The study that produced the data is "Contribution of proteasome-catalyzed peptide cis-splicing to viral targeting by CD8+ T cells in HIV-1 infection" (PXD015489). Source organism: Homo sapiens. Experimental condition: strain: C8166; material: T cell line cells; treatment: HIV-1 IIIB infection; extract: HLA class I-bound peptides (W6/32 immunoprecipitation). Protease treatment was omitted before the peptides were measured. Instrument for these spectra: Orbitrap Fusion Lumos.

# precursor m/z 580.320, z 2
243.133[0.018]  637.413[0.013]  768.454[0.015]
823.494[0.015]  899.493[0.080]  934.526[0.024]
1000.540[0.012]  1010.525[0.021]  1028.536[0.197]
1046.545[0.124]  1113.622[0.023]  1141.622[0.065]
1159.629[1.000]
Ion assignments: 637.413: b5 | 768.454: b6 +M | 899.493: b7 +M | 1028.536: b8 +E | 243.133: y2-H2O | 1010.525: b8-H2O | 1000.540: a8 | 1159.629: p
Proposed peptide: (pyro)-QIRKKMMEI, probability 99%
Formula: C50H90N14O13S2
Intensity explained: 84%
Bond coverage: 4 of 8
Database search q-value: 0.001
Protein: Small ribosomal subunit protein eS1 (RPS3A, P61247)
Order not shown by the fragments: Q1-K5